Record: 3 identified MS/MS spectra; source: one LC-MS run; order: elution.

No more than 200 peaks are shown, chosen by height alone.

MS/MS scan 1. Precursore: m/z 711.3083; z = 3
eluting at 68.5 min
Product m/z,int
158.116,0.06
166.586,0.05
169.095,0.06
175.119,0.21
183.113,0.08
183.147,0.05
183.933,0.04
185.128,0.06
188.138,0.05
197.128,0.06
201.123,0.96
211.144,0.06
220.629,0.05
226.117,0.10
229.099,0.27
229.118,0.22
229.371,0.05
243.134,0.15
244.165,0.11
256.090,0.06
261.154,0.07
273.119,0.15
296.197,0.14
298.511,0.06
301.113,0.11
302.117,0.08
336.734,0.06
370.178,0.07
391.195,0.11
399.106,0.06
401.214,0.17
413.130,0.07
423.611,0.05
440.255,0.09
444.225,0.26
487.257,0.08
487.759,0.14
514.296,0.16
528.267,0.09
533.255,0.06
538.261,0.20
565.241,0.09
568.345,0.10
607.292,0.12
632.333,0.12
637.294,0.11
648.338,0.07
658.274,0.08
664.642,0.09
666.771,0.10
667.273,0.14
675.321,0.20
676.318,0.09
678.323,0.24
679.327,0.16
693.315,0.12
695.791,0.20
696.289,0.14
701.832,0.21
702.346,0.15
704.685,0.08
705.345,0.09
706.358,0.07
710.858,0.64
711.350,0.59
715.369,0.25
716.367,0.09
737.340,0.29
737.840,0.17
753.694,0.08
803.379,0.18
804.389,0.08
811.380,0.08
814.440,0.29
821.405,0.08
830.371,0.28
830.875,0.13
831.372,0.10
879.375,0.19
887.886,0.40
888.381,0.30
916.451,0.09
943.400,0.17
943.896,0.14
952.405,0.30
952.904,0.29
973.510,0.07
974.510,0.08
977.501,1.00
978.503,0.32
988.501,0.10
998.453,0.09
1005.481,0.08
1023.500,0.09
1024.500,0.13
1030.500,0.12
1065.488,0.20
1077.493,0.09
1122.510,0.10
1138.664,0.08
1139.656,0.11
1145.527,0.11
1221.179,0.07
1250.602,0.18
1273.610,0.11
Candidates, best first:
1. DLEDGEAEQDNLQHFSER (confidence 99%)
Marked peaks: a2 (201.12), y15 2+ (887.89), y16 2+ (952.41), y15 2+ M+1 (888.38), y12 2+ (737.34), y16 2+ M+1 (952.90), y14 2+ (830.37), b2 (229.12), y1 (175.12), y5 (675.32), y4 (538.26), y15-NH3 2+ (879.38), y6 (803.38), y16-H2O 2+ (943.40), y12 2+ M+1 (737.84), y16-H2O 2+ M+1 (943.90), y14 2+ M+1 (830.88), y11-NH3 2+ (693.32), y8 (1030.50), y3 (391.20), y10 2+ (637.29), y9 (1145.53), y14 2+ M+2 (831.37), y7 (916.45), y6 M+1 (804.39)

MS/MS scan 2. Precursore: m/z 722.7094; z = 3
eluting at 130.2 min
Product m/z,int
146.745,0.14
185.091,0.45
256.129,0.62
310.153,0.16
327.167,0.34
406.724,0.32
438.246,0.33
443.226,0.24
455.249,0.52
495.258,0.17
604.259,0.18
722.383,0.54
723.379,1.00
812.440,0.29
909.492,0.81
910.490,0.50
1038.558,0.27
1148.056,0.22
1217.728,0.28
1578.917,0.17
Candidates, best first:
1. [+42.0106]-AAAAFGQLNLEEPPPIWGSR (confidence 90%)
Marked peaks: y8 (909.49), b3 (256.13), y8 2+ (455.25), y8 M+1 (910.49), b2 (185.09), b4 (327.17), y7 2+ (406.72), y7 (812.44)

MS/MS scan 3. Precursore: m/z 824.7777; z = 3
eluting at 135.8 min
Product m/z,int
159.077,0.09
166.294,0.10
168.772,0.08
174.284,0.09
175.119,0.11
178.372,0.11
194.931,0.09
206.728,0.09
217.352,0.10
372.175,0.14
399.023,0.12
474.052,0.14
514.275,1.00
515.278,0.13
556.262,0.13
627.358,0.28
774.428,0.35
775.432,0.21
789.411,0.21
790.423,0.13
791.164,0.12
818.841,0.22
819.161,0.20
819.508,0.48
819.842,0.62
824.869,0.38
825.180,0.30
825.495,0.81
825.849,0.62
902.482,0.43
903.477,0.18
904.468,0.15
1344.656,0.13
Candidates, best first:
1. LLSAEFQPSLEELIQFLPQNR (confidence 90%)
Marked peaks: y4 (514.28), y7 (902.48), y6 (774.43), y5 (627.36), b7 (789.41), y6 M+1 (775.43), y7 M+1 (903.48), LEE internal (372.18), y4 M+1 (515.28), PSLEE internal (556.26), b12 (1344.66), y1 (175.12), SA internal (159.08)

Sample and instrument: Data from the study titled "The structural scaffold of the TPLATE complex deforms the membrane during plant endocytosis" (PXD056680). Sample from Arabidopsis thaliana. Cleavage enzyme: trypsin.